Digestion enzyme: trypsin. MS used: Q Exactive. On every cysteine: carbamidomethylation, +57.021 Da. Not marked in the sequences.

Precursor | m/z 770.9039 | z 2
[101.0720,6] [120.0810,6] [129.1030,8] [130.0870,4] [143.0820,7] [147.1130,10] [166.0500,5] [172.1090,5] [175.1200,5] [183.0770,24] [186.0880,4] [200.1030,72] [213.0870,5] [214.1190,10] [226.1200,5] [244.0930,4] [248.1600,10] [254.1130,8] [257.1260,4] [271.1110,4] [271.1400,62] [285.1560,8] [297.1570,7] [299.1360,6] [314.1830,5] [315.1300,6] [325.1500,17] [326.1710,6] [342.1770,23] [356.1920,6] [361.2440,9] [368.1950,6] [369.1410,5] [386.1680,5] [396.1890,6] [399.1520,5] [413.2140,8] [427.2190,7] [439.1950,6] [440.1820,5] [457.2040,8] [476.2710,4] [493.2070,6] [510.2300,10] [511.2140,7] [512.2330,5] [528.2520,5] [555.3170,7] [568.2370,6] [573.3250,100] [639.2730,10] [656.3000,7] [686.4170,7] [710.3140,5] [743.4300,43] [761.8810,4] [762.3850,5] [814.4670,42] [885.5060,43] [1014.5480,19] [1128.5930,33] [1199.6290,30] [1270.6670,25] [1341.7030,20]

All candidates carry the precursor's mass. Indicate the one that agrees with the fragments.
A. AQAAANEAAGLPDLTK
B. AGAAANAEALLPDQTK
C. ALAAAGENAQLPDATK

AQAAANEAAGLPDLTK, labeled A. b and y ions matched to peaks: 18 for A, 12 for B and 2 for C.

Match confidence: 99%
Annotated peaks:
  147.1130 y1
  248.1600 y2
  361.2440 y3
  476.2710 y4
  573.3250 y5
  743.4300 y7
  814.4670 y8
  885.5060 y9
  1014.5480 y10
  1128.5930 y11
  1199.6290 y12
  1270.6670 y13
  1341.7030 y14
  200.1030 b2
  271.1400 b3
  342.1770 b4
  413.2140 b5
  656.3000 b7
  129.1030 y1-H2O
  130.0870 y1-NH3
  555.3170 y5-H2O
  183.0770 b2-NH3
  254.1130 b3-NH3
  325.1500 b4-NH3
  396.1890 b5-NH3
  510.2300 b6-NH3
  639.2730 b7-NH3
  710.3140 b8-NH3
  172.1090 a2
  314.1830 a4
  762.3850 precursor-NH3++
  143.0820 int AA
  186.0880 int AN
  213.0870 int PD
  214.1190 int AAA
  244.0930 int NE
  257.1260 int AAN
  315.1300 int ANE
  326.1710 int LPD
  386.1680 int AANE
  427.2190 int PDLT
  101.0720 imm Q